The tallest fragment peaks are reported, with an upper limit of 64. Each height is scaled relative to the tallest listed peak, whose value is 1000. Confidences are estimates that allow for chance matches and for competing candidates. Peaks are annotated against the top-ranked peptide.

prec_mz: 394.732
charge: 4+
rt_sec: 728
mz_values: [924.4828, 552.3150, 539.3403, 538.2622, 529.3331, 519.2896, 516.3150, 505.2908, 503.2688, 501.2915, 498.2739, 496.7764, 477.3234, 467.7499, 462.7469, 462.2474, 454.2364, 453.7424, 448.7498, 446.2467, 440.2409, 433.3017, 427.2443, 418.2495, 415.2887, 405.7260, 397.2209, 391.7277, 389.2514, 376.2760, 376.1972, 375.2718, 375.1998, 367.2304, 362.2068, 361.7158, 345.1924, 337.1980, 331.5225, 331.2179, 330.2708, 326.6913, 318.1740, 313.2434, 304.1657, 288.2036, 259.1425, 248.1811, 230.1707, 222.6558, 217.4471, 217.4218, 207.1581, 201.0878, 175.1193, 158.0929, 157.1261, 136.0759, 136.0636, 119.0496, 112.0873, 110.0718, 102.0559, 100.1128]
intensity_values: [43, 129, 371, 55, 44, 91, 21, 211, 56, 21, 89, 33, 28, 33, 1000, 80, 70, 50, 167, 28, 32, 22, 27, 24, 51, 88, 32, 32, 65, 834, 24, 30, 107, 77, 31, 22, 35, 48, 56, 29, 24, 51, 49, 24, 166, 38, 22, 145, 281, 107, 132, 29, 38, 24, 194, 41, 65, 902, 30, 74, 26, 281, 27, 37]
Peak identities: b6^2+ at 462.7469, immonium Y at 136.0759, y1 at 376.2760, y2 at 539.3403, immonium H at 110.0718, cleaved tag at 230.1707, b7^2+ at 519.2896, b5^2+ at 405.7260, b6-17^2+ at 454.2364, b3^2+ at 326.6913, b6-18^2+ at 453.7424, b3-17^2+ at 318.1740, b6 at 924.4828, b4^2+ at 362.2068, immonium E at 102.0559, immonium R-17 at 112.0873, y5-18^2+ at 418.2495
Match: [+229.1629]-REHASNIYK[+229.1629] 0.99
Protein: CD151 antigen (Cd151, Q9QZA6); Order not fixed by the main ion series: R1-H3

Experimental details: The biological material was derived from Rattus norvegicus. Conditions of this sample: material: adenohypophysis; multiplexed conditions: negative control and GnRH (gonadorelin) treated. The protease used was trypsin. The spectra come from Q Exactive HF, and fragmentation was by HCD.